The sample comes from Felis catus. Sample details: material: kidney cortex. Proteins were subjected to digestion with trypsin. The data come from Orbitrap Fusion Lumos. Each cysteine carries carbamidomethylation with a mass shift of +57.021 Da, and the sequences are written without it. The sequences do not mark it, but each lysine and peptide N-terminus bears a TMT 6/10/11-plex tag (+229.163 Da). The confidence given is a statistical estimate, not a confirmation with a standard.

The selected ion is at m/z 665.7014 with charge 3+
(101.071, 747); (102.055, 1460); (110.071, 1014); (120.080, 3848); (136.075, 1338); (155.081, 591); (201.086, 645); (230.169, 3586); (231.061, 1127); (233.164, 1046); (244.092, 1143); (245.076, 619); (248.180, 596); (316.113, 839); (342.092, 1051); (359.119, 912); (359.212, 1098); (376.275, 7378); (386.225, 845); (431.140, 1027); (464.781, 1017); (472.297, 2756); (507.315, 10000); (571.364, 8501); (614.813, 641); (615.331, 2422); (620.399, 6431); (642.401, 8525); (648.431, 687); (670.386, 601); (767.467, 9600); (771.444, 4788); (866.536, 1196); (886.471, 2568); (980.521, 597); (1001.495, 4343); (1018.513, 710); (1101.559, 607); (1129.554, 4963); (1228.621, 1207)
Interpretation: EIVAEDDQVFLMK (firm)
Precursor error: +1.2 ppm
Explained intensity: 87%
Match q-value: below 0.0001
From protein: Dynein light intermediate chain (DYNC1LI1, A0ABI7WZB2)
Position in protein: 366-378
Protein's organism: Felis catus
Precursor neutral mass: 1994.082 Da
Assignments: 101.071: Imm-Q, 102.055: Imm-E, 120.080: Imm-F, 201.086: AE internal, 230.169: tag ion, 231.061: DD internal, 244.092: DQ internal, 245.076: ED internal, 316.113: AED internal, 359.119: DDQ internal, 359.212: b1+, 376.275: y1+, 431.140: AEDD internal, 472.297: b2+, 507.315: y2+, 571.364: b3+, 620.399: y3+, 642.401: b4+, 767.467: y4+, 771.444: b5+, 866.536: y5+, 886.471: b6+, 1001.495: b7+, 1101.559: a8+, 1129.554: b8+, 1228.621: b9+